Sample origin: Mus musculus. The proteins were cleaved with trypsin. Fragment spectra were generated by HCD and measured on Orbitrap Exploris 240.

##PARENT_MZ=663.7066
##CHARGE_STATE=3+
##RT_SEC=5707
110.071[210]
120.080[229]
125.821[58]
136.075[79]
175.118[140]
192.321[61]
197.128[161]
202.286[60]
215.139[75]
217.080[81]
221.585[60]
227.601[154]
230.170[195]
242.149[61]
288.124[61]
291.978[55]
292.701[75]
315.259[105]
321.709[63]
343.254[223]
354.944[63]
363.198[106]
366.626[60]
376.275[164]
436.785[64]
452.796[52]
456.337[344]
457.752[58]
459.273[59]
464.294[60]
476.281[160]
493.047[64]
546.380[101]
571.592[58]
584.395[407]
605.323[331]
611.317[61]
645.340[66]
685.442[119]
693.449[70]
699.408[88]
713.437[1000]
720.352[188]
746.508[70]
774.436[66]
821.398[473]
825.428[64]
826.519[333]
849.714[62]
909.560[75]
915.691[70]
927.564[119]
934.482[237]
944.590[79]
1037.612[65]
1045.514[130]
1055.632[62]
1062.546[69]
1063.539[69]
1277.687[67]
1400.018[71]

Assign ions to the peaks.
y(1) 175.118, int LT-H2O 197.128, int LT 215.139, int TD 217.080, whole tag 230.170, int LQ 242.149, a(1) 315.259, b(1) 343.254, y(3) 363.198, b(2) 456.337, y(4) 476.281, b(3) 584.395, y(5) 605.323, a(4) 685.442, b(4) 713.437, y(6) 720.352, y(7) 821.398, b(5) 826.519, b(6)-H2O 909.560, b(6) 927.564, y(8) 934.482, b(7)-H2O 1037.612, y(9)-NH3 1045.514, b(7) 1055.632, y(9) 1062.546

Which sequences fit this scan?
(tmt)-ILQELTQLTDELTSR (confident, 99%)

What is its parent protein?
CD209 antigen-like protein B (Cd209b, Q8CJ91), residues 90 to 104.

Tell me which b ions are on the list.
b1, b2, b3, b4, b5, b6 and b7.

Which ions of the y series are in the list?
y1, y3, y4, y5, y6, y7, y8 and y9.